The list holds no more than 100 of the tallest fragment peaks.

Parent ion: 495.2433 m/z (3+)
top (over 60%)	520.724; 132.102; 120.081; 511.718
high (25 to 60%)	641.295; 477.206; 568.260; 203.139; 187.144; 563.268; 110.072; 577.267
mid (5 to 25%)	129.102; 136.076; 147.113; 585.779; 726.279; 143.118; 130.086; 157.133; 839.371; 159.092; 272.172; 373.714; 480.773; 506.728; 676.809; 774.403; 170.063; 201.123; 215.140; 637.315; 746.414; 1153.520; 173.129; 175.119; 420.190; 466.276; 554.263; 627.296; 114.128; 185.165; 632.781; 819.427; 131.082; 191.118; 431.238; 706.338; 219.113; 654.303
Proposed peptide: SDDRDHLNSLQAL
Assignment confidence: almost certain, 99%
Modifications: none; Formula: C60H98N20O24; Mass error: +1.2 ppm; Share of listed intensity explained: 53%; Bond coverage: 7 of 12; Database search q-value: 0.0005; Protein match: Spectrin alpha chain, erythrocytic 1 (Spta1, P08032); Position in protein: 1418-1430; Taxon: Mus musculus; Measured neutral mass: 1482.708 Da; Peptide ends: one end was not made by the enzyme
Fragment matches: 110.072 imm(H); 132.102 y1; 173.129 int. SL-CO; 201.123 int. SL; 203.139 y2; 420.190 b7(2+); 477.206 b8(2+); 511.718 b9-H2O(2+); 520.724 b9(2+); 568.260 b10-H2O(2+); 577.267 b10(2+); 632.781 b11-NH3(2+); 641.295 b11(2+); 676.809 b12(2+); 726.279 b6; 839.371 b7; 1153.520 b10

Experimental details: Sample source (organism): Mus musculus. Digested with trypsin. The spectra were recorded on Q Exactive.